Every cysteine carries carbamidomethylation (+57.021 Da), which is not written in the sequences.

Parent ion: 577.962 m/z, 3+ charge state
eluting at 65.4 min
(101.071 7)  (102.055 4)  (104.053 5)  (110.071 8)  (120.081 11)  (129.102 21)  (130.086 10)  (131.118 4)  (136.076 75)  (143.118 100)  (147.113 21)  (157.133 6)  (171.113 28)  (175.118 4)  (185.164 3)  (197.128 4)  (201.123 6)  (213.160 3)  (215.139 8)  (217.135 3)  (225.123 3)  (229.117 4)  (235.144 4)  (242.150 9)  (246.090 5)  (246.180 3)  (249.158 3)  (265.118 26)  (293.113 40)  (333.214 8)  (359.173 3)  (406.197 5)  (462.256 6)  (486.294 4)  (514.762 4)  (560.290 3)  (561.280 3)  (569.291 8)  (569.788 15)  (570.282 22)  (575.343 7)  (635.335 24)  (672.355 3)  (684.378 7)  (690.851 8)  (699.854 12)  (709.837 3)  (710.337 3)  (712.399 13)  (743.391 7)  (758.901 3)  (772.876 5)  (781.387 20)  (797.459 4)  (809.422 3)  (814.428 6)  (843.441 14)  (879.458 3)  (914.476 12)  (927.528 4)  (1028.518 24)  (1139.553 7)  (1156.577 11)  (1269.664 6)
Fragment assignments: {"147.11": "y1", "246.18": "y2", "333.21": "y3", "462.26": "y4", "575.34": "y5", "712.40": "y6", "843.44": "y7", "914.48": "y8", "1028.52": "y9", "514.76": "y9^2", "1156.58": "y10", "1269.66": "y11", "635.34": "y11^2", "699.85": "y12^2", "781.39": "y13^2", "171.11": "b2", "129.10": "y1-H2O", "130.09": "y1-NH3", "569.79": "y10-H2O^2", "570.28": "y10-NH3^2", "690.85": "y12-H2O^2", "772.88": "y13-NH3^2", "143.12": "a2", "242.15": "int. IQ", "265.12": "int. YE-CO", "293.11": "int. YE", "406.20": "int. YEI", "101.07": "immonium Q", "102.06": "immonium E", "104.05": "immonium M", "110.07": "immonium H", "136.08": "immonium Y"}
Possible peptides: {"AVYEIQNAMHLESVK": 0.99}
Molecular formula: C76H122N20O24S | Monoisotopic mass: 1730.8662 Da | Bonds covered: 13 of 14 | Order taken from the database: A1-V2

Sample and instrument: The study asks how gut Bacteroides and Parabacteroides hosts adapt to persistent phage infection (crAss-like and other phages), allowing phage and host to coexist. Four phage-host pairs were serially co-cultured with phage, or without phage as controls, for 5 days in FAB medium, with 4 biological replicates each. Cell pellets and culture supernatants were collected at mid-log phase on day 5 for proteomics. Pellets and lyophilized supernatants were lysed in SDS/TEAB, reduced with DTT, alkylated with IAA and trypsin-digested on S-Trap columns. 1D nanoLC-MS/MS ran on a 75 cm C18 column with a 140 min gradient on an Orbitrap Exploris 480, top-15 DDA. The peptides result from digestion with trypsin. The fragmentation method was HCD, and the measurements were made on Orbitrap Exploris 480.